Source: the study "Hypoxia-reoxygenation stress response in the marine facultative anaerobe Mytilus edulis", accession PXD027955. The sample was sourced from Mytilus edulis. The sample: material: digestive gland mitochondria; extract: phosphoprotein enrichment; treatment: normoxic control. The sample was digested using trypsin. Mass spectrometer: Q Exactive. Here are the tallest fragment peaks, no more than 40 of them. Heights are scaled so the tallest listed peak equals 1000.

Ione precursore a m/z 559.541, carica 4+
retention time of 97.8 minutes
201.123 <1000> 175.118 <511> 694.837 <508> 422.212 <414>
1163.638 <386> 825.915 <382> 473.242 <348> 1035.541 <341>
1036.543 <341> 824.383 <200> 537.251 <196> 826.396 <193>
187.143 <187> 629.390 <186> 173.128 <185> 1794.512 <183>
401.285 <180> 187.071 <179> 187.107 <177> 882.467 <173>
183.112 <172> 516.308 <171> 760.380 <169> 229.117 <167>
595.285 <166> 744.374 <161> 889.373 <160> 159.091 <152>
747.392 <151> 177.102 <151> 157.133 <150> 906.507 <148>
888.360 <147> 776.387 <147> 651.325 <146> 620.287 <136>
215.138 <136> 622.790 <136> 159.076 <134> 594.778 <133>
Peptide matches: {"LADATIDEDKKENYLDLLR": "98%"}
PTMs: none
Calculated mass: 2234.1430 Da
Intensity explained: 32%
Cleavages seen: 9 of 18
Observed mass: 2234.135 Da
Order not fixed by the main ion series: L1-T5, D7-K10, N13-Y14
Fragment annotation: 157.13 (a2+), 175.12 (y1+), 401.29 (y3+), 516.31 (y4+), 629.39 (y5+), 825.92 (y13++), 882.47 (y14++), 906.51 (y7+), 1035.54 (y8+), 1036.54 (y8+ isotope), 1163.64 (y9+)